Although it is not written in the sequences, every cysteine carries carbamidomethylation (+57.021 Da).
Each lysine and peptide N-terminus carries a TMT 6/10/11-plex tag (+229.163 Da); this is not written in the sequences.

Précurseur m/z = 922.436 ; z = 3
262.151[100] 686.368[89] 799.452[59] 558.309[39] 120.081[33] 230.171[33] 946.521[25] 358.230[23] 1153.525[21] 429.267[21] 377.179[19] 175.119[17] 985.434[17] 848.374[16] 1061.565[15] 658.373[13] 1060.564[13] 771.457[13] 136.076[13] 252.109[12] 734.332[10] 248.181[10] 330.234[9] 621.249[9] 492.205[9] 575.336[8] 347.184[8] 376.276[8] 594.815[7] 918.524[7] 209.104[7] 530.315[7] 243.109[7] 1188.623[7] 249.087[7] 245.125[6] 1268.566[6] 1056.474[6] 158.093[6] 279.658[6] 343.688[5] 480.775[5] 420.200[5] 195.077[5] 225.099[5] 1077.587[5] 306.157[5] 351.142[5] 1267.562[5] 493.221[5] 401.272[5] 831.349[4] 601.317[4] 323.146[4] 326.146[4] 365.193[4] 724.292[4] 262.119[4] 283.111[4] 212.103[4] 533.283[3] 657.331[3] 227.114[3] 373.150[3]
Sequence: QAEQLFNQM(ox)YNPAHNIEDDSR [99%]
Modifications: oxidation on M9
Elemental formula: C114[13C]4H178N33[15N]O41S
Matched intensity: 87%
Cleavages seen: 19 of 20
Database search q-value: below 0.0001
From protein: ELKS/RAB6-interacting/CAST family member 2 (Erc2, Q3UHT7)
Taxon: Mus musculus
Measured neutral mass: 2764.286 Da
Order taken from the database: M9-Y10
Labelled peaks:
175.119: y1 +R
262.151: y2 +S
377.179: y3 +D
492.205: y4 +D
621.249: y5 +E
734.332: y6 +I
848.374: y7 +N
985.434: y8 +H
493.221: y8 2+
1056.474: y9 +A
1153.525: y10 +P
1267.562: y11 +N
358.230: b1 +Q
429.267: b2 +A
558.309: b3 +E
686.368: b4 +Q
799.452: b5 +L
946.521: b6 +F
1060.564: b7 +N
1188.623: b8 +Q
158.093: y1-NH3
245.125: y2-NH3
831.349: y7-NH3
330.234: a1
401.272: a2
530.315: a3
658.373: a4
771.457: a5
918.524: a6
209.104: internal AH
212.103: internal NP
243.109: internal NQ
252.109: internal HN
262.119: internal FN
306.157: internal PAH
323.146: internal AHN
365.193: internal HNI
420.200: internal NPAH
533.283: internal PAHNI
120.081: imm. F
136.076: imm. Y
230.171: cleaved tag
1061.565: b7 isotope
1268.566: y11 isotope

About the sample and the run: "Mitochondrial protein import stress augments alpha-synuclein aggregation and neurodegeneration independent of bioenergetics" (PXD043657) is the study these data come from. Organism(s): Mus musculus. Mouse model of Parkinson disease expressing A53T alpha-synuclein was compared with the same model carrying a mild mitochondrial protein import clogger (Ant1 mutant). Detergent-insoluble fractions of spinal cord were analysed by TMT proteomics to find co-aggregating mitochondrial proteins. Sample details: material: spinal cord, Triton X-100 insoluble fraction; extract: 0.5% Triton X-100 insoluble fraction. The peptides come from proteins digested with trypsin. MS used: Orbitrap Fusion Lumos.